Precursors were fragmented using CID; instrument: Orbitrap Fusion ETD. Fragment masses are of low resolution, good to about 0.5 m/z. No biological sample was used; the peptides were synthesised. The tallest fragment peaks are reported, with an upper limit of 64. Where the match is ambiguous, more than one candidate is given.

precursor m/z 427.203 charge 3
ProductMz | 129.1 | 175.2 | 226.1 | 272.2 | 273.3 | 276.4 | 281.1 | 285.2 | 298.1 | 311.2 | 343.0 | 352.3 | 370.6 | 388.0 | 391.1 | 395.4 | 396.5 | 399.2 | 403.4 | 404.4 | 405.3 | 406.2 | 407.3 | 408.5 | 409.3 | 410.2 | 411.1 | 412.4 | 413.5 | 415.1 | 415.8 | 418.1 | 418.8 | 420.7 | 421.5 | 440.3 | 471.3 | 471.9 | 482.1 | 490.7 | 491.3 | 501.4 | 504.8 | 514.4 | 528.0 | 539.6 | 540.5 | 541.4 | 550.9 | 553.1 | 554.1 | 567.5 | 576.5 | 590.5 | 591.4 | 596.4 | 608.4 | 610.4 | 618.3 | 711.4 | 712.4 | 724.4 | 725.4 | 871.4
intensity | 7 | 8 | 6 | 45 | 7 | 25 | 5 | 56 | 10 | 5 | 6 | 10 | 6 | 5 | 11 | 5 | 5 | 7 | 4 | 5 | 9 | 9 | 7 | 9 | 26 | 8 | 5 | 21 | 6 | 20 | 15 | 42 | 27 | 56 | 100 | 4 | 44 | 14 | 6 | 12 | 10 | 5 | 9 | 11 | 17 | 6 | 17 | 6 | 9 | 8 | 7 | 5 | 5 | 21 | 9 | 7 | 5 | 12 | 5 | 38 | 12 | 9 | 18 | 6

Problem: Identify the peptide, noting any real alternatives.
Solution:
- (pyro)-QNLTRDC(cam)HPR - 99%

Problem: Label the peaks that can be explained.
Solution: 175.2 [y1], 272.2 [y2], 409.3 [y3], 285.2 [y4^2], 343.0 [y5^2], 420.7 [y6^2], 471.3 [y7^2], 528.0 [y8^2], 226.1 [b2], 440.3 [b4], 596.4 [b5], 711.4 [b6], 871.4 [b7], 504.8 [b8^2], 311.2 [a3], 421.5 [parent-18^3], 410.2 [y3 isotope], 712.4 [b6 isotope]

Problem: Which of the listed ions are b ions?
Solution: b2, b4, b5, b6, b7 and b8.